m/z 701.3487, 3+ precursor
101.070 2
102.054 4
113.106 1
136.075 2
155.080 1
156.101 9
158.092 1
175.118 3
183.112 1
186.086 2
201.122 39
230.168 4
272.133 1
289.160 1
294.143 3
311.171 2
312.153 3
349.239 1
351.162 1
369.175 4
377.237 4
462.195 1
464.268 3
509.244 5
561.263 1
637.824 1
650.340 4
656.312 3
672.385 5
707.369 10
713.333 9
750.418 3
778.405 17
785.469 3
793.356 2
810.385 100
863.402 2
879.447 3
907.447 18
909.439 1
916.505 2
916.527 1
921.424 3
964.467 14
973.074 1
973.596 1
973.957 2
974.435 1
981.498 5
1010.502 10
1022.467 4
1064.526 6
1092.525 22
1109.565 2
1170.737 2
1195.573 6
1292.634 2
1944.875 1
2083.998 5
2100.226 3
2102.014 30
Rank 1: [+229.1629]-FSWGAEGQK[+72.0211]PGFGYGGR
P(correct): 75%
Alternatives: none in contention
Peak labels: 101.070 = imm. Q, 102.054 = imm. E, 136.075 = imm. Y, 155.080 = internal PG, 158.092 = y1-NH3, 175.118 = y1, 186.086 = internal GQ, 230.168 = whole tag, 272.133 = y3-NH3, 289.160 = y3, 349.239 = a1, 377.237 = b1, 464.268 = b2, 509.244 = y5, 637.824 = b9-H2O 2+, 656.312 = y6, 707.369 = b4, 713.333 = y7, 778.405 = b5, 793.356 = y8-NH3, 810.385 = y8, 863.402 = y16 2+, 879.447 = a6, 907.447 = b6, 964.467 = b7, 1010.502 = y9, 1064.526 = a8, 1092.525 = b8, 1195.573 = y11, 1292.634 = b9, 2102.014 = parent

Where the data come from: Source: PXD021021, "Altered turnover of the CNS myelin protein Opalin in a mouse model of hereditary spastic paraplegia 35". Organism: Mus musculus. Cleaved with trypsin. The mass spectrometer was LTQ Orbitrap Velos. Multiply charged fragments may be listed at their singly charged m/z, since the data were charge-deconvoluted.